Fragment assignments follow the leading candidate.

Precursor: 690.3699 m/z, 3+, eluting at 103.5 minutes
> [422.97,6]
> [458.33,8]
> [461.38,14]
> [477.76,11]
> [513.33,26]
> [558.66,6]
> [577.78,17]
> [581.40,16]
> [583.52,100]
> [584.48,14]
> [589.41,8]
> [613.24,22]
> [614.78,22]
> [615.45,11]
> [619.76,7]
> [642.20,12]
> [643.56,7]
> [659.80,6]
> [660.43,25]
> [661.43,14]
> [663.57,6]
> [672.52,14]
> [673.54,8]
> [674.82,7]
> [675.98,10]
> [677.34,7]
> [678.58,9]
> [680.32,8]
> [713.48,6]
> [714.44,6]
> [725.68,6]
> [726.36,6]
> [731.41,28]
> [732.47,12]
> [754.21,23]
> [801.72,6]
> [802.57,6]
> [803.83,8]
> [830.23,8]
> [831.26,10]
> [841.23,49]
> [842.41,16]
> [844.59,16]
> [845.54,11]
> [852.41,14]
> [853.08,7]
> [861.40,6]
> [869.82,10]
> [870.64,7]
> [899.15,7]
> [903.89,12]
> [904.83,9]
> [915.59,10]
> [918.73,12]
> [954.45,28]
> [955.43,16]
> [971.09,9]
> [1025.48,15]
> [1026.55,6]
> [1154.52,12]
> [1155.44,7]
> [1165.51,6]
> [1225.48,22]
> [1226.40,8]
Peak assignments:
ion	m/z
y4	461.38
y5 +K	589.41
y6 +A	660.43
y7 +A	731.41
y8 +L	844.59
y8 2+	422.97
y9 +A	915.59
y9 2+	458.33
y12 2+ +LAE	614.78
y13 2+ +D	672.52
b6	726.36
b7 +D	841.23
b8 +L	954.45
b8 2+	477.76
b9 +A	1025.48
b9 2+	513.33
b10 +E	1154.52
b10 2+	577.78
b11 +A	1225.48
b16 2+	861.40
b17 2+ +N	918.73
y7-H2O	713.48
y7-NH3	714.44
b16-H2O 2+	852.41
b5 or b11 2+	613.24
y6 M+1	661.43
y7 M+1	732.47
b7 M+1	842.41
b8 M+1	955.43
b10 M+1	1155.44
b11 M+1	1226.40
Proposed peptides:
#1 [Gln->pyro-Glu]-QTDRELDLAEALAAKLNSK 99%
Chemical formula: C88H149N25O32
Error: +3.8 ppm
Share of listed intensity explained: 55%
Backbone bonds with an ion: 12 of 18
Order not fixed by the main ion series: Q1-L6, S18-K19

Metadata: The peptides come from proteins digested with trypsin. Instrument used: LTQ Orbitrap. Fragmentation used: CID. The fragment scans are low resolution (about ±0.5 m/z).